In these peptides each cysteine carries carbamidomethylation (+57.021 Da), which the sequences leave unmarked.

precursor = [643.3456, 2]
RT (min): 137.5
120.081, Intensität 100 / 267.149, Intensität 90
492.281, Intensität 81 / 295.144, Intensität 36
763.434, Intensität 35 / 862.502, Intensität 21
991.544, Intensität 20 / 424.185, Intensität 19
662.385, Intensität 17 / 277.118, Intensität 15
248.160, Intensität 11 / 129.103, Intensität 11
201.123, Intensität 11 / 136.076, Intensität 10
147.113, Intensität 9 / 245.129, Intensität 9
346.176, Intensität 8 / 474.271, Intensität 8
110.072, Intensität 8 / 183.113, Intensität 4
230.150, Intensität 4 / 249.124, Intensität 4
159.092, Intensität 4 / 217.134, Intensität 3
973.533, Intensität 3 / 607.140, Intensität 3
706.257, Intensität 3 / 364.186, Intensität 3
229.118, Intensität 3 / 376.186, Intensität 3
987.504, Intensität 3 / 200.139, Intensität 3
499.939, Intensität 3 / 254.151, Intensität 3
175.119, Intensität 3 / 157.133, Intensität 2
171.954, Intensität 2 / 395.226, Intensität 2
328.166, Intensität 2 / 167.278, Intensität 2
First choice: FFEVTGLPFTK
Confidence: high
Mods: none
Molecular formula: C64H92N12O16
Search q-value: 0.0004
Fragment assignments: 120.081 Imm-F | 267.149 a2 | 492.281 y4 | 295.144 b2 | 763.434 y7 | 862.502 y8 | 991.544 y9 | 424.185 b3 | 662.385 y6 | 277.118 int(FE) | 248.160 y2 | 129.103 y1-H2O | 201.123 int(VT) | 147.113 y1 | 245.129 int(PF) | 346.176 int(PFT) | 474.271 y4-H2O | 183.113 int(VT-H2O) | 230.150 y2-H2O | 249.124 int(FT) | 217.134 int(PF-CO) | 973.533 y9-H2O | 229.118 int(EV) | 376.186 int(FEV) | 395.226 y3 | 328.166 int(PFT-H2O)

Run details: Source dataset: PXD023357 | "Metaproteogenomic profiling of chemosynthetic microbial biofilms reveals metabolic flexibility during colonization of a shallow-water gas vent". Experimental condition: organism: microbial mat metagenome (Epsilon- and Gammaproteobacteria); material: filamentous microbial biofilm; setting: shallow-water marine gas vent, about 3 m depth; extract: total protein, Laemmli buffer and urea, in-gel trypsin digest; method: label-free nanoLC-MS/MS, C18, Q Exactive HF, data-dependent acquisition. Protein cleavage by trypsin.